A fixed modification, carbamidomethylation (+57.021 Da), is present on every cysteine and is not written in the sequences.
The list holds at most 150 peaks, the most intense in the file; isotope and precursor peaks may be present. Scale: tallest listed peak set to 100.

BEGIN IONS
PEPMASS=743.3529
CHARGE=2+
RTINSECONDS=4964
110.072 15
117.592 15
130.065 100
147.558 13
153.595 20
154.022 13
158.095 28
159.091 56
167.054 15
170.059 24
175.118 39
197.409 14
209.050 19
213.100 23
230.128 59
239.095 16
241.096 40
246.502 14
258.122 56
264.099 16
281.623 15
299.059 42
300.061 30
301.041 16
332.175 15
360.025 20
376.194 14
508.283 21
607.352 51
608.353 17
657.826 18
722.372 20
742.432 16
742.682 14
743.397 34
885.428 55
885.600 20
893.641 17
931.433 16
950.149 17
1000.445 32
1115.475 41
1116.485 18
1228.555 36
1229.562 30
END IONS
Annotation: 159.091 = W immonium; 175.118 = y1; 230.128 = a2; 258.122 = b2; 508.283 = y4; 607.352 = y5; 608.353 = y5 13C; 722.372 = y6; 885.428 = y7
Peptide: WALDDYDVYAVR
Conf.: strong
Runners-up: nothing close
Calculated monoisotopic mass: 1484.6936 Da
Share of listed intensity explained: 31%
Cleavages seen: 6 of 11
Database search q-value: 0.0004
Precursor neutral mass: 1484.691 Da

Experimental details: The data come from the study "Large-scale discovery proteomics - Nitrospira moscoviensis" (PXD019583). This one is from Nitrospira moscoviensis. Conditions of this sample: run type: fraction series; strain: M-1; genome: NZ_CP011801.1; material: cells; medium: NOB mineral salts medium with nitrite; setting: membrane bioreactor, steady state; extract: soluble protein fraction, high pH reversed-phase fractionated; fraction: high pH fraction 4. Digested with trypsin. Mass spectrometer used: Q Exactive.